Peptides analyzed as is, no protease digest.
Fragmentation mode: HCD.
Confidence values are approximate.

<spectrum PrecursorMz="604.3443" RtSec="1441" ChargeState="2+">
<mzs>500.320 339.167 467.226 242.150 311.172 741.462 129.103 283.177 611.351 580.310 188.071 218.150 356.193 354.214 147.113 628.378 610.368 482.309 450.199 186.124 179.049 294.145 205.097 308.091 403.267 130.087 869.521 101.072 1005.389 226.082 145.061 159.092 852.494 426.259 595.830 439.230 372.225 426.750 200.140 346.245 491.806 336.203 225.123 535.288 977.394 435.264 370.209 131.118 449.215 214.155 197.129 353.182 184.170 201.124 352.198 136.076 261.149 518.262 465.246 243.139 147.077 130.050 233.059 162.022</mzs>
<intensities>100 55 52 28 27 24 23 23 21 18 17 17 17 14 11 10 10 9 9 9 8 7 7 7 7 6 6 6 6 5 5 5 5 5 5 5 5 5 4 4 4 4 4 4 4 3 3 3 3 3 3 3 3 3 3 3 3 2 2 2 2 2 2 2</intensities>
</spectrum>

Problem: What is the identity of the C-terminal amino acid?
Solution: Lysine (K).

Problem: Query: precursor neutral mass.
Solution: 1206.674 Da. Working: subtract the proton mass 1.00728 from the m/z, then multiply by 2.

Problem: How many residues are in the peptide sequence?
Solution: Length: 11 residues.

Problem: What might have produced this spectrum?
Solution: [-17.0265]-QNLQLQPGKAK (0.99)

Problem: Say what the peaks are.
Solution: 101.072 -> immonium Q, 129.103 -> y1-H2O, 130.087 -> y1-NH3, 147.113 -> y1, 186.124 -> GK internal, 200.140 -> y2-H2O, 201.124 -> y2-NH3, 218.150 -> y2, 226.082 -> b2, 242.150 -> y5-NH3²⁺, 283.177 -> PGK internal, 311.172 -> a3, 339.167 -> b3, 346.245 -> y3, 354.214 -> PGKA internal, 356.193 -> NLQ internal, 370.209 -> QLQ internal, 403.267 -> y4, 426.750 -> y8-NH3²⁺, 435.264 -> y8²⁺, 439.230 -> a4, 449.215 -> b4-H2O, 450.199 -> b4-NH3, 467.226 -> b4, 491.806 -> y9²⁺, 500.320 -> y5, 580.310 -> b5, 595.830 -> precursor-NH3²⁺, 611.351 -> y6-NH3, 628.378 -> y6, 741.462 -> y7, 852.494 -> y8-NH3, 869.521 -> y8